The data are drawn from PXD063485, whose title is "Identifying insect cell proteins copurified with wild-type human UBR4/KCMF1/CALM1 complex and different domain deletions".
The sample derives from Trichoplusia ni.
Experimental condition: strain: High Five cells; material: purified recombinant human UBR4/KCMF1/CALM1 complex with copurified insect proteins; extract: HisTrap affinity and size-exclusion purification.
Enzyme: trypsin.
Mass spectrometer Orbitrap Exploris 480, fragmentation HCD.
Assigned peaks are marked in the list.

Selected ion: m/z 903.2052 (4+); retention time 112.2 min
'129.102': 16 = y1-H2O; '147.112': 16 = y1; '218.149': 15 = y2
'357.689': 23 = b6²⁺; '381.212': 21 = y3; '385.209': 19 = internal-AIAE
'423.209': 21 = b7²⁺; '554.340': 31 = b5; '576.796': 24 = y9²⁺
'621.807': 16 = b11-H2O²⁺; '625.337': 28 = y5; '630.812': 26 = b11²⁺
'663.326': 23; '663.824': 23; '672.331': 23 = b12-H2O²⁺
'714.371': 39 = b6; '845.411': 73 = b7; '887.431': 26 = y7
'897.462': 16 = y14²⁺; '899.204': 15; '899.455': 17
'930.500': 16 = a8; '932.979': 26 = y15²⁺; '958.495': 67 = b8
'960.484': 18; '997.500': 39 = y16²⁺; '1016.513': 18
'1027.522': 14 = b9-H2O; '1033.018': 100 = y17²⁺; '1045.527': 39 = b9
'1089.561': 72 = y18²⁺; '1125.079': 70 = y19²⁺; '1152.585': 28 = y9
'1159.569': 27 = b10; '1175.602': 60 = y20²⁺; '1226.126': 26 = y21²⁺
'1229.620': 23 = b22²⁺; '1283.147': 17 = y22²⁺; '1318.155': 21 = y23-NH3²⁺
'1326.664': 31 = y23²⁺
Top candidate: VQRAVC[Carbamidomethyl]MLSNTTAIAEAWARLDHKFDLMYAK (very high, 99%)
Precursor error: -3.8 ppm
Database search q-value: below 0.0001